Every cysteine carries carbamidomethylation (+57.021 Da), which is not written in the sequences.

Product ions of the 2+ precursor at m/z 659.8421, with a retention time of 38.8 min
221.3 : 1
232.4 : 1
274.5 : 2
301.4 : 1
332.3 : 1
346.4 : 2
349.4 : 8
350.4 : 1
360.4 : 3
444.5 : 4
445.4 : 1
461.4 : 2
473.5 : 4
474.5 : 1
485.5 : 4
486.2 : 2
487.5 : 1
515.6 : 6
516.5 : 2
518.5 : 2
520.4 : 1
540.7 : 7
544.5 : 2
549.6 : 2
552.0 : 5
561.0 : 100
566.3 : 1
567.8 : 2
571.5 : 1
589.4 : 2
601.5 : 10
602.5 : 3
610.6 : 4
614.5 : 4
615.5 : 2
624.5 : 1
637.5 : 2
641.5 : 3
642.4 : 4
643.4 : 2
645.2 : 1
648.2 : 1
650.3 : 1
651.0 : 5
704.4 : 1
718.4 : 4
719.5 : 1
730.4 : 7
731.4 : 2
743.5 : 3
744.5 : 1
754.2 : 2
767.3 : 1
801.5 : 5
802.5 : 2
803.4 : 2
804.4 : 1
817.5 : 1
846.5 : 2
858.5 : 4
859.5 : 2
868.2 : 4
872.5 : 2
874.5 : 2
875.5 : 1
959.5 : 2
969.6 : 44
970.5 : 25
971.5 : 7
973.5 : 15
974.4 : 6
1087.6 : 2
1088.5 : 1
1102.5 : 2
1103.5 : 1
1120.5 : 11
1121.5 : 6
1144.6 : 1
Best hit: VVFN[Deamidated]GAEGALQGR
Match probability: 0.99
Mods: deamidation on N4; Calculated monoisotopic mass: 1317.6677 Da; Precursor error: +1.5 ppm; Share of listed intensity explained: 51%; Bond coverage: 10 of 12; From protein: Copper-containing nitrite reductase (CHLRE_08g360550v5, A0A2K3DGH0); Residues the ladder does not order: G8-A9, G12-R13
Explained peaks: y3 +QGR = 360.4, y6 +GAL = 601.5, y7 +E = 730.4, y8 +A = 801.5, y9 +G = 858.5, y10 +N[Deamidated] = 973.5, y11 +F = 1120.5, y11^2 = 561.0, y12^2 +V = 610.6, b6 = 589.4, b7 +E = 718.4, b9 +GA = 846.5, b11 +LQ = 1087.6, y11-H2O = 1102.5, parent-H2O^2 = 651.0, y6 isotope = 602.5, b7 isotope = 719.5, y7 isotope = 731.4, y8 isotope = 802.5, y9 isotope = 859.5, y10 isotope = 974.4, b11 isotope = 1088.5, y11-H2O isotope = 1103.5, y11 isotope = 1121.5

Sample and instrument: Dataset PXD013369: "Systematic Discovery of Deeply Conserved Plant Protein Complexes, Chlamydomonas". Sample origin: Chlamydomonas reinhardtii. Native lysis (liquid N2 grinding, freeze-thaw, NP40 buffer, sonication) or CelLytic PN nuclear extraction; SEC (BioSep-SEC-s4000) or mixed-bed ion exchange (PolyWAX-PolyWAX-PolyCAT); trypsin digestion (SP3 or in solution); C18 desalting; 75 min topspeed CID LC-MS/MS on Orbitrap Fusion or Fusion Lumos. Recorded for this sample: run type: fraction series; material: whole cells; fraction: 50. Proteolysis was carried out with trypsin. MS2 fragmentation method: CID. Fragments were measured at unit resolution, so match them within 0.5 m/z.